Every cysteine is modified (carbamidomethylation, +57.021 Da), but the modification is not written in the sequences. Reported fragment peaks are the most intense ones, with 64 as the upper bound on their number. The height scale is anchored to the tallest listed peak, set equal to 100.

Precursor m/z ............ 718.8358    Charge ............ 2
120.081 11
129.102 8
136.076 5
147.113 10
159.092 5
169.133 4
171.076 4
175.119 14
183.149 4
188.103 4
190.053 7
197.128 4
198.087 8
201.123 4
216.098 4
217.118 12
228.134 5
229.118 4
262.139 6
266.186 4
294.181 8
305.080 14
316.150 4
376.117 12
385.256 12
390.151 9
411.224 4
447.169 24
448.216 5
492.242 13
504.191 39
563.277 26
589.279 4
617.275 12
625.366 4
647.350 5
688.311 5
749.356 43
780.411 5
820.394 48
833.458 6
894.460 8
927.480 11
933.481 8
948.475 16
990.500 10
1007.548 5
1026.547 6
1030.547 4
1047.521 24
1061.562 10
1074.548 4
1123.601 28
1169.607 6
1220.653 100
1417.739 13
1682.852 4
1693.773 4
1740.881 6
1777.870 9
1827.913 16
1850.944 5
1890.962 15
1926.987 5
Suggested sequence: (ac)-M(ox)DALDSVFDPLR, 0.90
Error: -5.8 ppm
Bond coverage: 8 of 11
Neutral mass: 1435.657 Da
Residues whose order the peaks leave open: S6-V7, F8-D9, P10-L11
Peak identities:
* 948.475 = y_8
* 175.119 = y_1
* 305.080 = b_2
* 376.117 = b_3
* 385.256 = y_3
* 120.081 = Imm-F
* 1061.562 = y_9
* 190.053 = b_1
* 833.458 = y_7
* 647.350 = y_5

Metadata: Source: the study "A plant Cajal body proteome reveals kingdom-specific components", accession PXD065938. Source species: Nicotiana benthamiana. Experimental condition: material: leaf nuclear fractions and isolated Cajal bodies; extract: fluorescence-activated sorted nuclei and particles, crosslink reversed; method: label-free, Orbitrap Exploris 480, top20 HCD; pooled peak list. Proteins were digested with trypsin. The peak lists were processed by MaxQuant, which moves fragments of known charge to their 1+ m/z.